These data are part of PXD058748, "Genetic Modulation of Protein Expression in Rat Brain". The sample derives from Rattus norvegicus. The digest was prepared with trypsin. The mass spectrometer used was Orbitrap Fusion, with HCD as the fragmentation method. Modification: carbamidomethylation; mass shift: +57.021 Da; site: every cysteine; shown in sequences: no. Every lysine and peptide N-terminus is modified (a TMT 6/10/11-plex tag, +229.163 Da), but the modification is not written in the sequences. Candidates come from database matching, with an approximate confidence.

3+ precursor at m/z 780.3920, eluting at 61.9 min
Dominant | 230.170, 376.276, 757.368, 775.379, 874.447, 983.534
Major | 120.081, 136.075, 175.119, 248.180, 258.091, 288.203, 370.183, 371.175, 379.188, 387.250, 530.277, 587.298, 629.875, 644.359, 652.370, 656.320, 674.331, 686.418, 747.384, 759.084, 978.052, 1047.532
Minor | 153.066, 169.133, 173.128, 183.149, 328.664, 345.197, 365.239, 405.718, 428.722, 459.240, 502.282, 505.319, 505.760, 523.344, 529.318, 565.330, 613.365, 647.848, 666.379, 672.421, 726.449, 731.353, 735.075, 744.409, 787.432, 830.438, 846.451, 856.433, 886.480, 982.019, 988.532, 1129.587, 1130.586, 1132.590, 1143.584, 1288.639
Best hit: DGGAGSTVLSSMPCLLM[Oxidation]ELR (near certain)
PTMs: oxidation on M17
Monoisotopic mass: 2338.1534 Da
Share of listed intensity explained: 51%
Bonds covered: 10 of 19
From protein: Uncharacterized protein RGD1308601_predicted (Ark2n, A6KMV4)
Neutral mass: 2338.154 Da
Residues the ladder does not order: L9-M12, P13-E18
Assignments: 175.12 y1, 230.17 intact tag, 288.20 y2, 345.20 b1, 371.18 PCL internal, 459.24 b3, 502.28 a4, 530.28 b4, 587.30 b5, 613.37 y5-CH4SO, 656.32 b6-H2O, 674.33 b6, 726.45 y6-CH4SO, 747.38 a7, 757.37 b7-H2O, 775.38 b7, 846.45 a8, 856.43 b8-H2O, 874.45 b8, 886.48 y7-CH4SO, 983.53 y8-CH4SO, 1047.53 y8, 1143.58 b11-H2O, 1288.64 y11-CH4SO